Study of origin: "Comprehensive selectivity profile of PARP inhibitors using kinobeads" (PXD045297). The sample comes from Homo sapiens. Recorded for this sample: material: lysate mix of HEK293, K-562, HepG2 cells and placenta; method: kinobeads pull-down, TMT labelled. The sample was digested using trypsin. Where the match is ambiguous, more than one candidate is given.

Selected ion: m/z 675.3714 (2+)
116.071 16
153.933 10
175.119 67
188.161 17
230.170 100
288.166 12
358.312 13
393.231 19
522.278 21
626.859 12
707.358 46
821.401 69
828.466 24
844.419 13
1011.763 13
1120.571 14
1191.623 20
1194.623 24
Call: (+229.16)-YEGQNLQLR 99%
PTMs: a TMT 6/10/11-plex tag on the N-terminus
Elemental formula: C56[13C]4H97N16[15N]O18
Monoisotopic mass: 1348.7302 Da
Share of listed intensity explained: 68%
Precursor neutral mass: 1348.728 Da
Peak annotations: 175.119 [y1] | 230.170 [whole tag] | 393.231 [b1] | 522.278 [b2] | 707.358 [b4] | 821.401 [b5] | 828.466 [y7]